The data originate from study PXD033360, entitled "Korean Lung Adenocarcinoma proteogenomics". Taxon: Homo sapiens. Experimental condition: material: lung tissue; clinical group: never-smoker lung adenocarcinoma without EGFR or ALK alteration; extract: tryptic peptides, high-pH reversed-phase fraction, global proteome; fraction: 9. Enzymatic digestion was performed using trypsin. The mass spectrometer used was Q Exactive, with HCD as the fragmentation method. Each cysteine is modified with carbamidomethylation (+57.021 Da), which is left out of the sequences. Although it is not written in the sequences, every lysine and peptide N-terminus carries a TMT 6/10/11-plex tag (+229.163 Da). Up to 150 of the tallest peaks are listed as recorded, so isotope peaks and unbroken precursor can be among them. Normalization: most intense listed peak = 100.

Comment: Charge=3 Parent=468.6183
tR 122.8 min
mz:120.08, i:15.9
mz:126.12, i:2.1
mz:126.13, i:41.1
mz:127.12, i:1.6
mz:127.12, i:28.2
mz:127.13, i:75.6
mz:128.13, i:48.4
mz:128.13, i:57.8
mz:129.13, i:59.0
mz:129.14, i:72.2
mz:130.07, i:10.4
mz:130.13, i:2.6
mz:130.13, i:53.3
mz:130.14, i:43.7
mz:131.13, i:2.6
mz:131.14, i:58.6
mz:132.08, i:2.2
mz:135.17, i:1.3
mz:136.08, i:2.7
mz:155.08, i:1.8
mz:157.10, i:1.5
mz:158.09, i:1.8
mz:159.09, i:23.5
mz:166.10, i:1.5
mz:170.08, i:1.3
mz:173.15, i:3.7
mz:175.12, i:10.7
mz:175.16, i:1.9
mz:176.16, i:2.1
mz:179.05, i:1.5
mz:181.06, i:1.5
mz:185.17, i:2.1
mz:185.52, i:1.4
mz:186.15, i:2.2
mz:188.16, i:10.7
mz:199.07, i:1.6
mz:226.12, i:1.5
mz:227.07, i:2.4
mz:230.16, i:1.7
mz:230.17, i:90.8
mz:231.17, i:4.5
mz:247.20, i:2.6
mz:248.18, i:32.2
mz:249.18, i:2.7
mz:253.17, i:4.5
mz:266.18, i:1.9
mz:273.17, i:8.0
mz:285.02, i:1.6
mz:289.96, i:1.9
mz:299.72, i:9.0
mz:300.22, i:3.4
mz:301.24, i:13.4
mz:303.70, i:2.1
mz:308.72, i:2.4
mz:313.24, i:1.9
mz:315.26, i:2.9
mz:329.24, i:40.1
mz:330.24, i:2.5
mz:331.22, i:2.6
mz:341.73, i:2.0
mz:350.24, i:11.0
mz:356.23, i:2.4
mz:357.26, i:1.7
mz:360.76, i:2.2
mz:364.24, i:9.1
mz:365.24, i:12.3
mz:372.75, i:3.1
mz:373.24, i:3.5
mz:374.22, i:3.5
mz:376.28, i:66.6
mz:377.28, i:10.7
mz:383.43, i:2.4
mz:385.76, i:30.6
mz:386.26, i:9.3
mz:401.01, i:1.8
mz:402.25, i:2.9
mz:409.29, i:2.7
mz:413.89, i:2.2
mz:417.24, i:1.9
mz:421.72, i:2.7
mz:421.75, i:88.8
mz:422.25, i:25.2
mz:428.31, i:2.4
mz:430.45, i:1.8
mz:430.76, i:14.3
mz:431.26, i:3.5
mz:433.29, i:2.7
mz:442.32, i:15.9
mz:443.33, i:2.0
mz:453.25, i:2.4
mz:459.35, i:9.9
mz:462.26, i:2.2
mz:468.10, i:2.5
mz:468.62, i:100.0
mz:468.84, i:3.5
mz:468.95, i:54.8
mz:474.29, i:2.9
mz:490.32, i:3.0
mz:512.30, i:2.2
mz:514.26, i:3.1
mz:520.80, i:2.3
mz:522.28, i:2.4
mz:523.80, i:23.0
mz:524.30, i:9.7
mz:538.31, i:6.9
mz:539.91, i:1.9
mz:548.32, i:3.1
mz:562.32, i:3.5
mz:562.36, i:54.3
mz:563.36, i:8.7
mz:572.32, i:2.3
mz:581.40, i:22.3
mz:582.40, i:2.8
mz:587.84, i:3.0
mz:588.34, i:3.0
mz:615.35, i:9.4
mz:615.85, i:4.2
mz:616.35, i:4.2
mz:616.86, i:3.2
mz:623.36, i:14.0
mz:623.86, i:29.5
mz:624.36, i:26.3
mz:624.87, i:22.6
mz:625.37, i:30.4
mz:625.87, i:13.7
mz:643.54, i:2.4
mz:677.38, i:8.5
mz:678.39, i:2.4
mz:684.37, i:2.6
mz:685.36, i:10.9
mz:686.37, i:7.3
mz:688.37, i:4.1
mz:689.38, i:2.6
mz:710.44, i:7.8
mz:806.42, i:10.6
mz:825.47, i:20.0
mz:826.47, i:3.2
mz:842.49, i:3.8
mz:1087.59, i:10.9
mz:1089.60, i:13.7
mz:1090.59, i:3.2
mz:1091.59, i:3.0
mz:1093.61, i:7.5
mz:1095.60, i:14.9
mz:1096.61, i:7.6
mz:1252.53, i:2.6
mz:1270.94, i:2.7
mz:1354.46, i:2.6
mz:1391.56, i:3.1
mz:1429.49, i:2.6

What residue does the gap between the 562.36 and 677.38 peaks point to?
The gap amounts to 115.02; the matching residue is aspartate (D) at residue mass 115.03.

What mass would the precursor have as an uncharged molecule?
M = (m/z − 1.00728) × 3 = 1402.833 Da.

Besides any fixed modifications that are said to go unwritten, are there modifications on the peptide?
No.

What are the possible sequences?
- VLREDWK [confident, 99%]

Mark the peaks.
y1 at 376.28 | y2 at 562.36 | y3 at 677.38 | y4 at 806.42 | y6²⁺ at 538.31 | b1 at 329.24 | b2 at 442.32 | b3²⁺ at 299.72 | b4²⁺ at 364.24 | b5 at 842.49 | b5²⁺ at 421.75 | y2-NH3²⁺ at 273.17 | b3-NH3 at 581.40 | b4-NH3 at 710.44 | b5-NH3 at 825.47 | a1 at 301.24 | precursor³⁺ at 468.62 | int(LRED) at 514.26 | imm. W at 159.09 | cleaved tag at 230.17 | tag reporter at 126.12 | tag reporter at 126.13 | tag reporter at 127.12 | tag reporter at 127.12 | tag reporter at 127.13 | tag reporter at 128.13 | tag reporter at 128.13 | tag reporter at 129.13 | tag reporter at 129.14 | tag reporter at 130.13 | tag reporter at 130.13 | tag reporter at 130.14 | tag reporter at 131.13 | tag reporter at 131.14 | cleaved tag 13C at 231.17 | b3²⁺ 13C at 300.22 | b1 13C at 330.24 | y1 13C at 377.28 | b5²⁺ 13C at 422.25 | b2 13C at 443.33 | precursor³⁺ 13C at 468.95 | y2 13C at 563.36 | b3-NH3 13C at 582.40 | y3 13C at 678.39 | b5-NH3 13C at 826.47

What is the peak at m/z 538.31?
You are looking at y6²⁺ at m/z 538.31, which corresponds to the last 6 residues (LREDWK), charge 2+.

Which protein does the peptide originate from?
Kinesin-associated protein 3 (KIFAP3, Q92845), residues 182 to 188.

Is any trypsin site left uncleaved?
Missed after R3; count 1.

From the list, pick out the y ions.
y1, y2, y3, y4 and y6.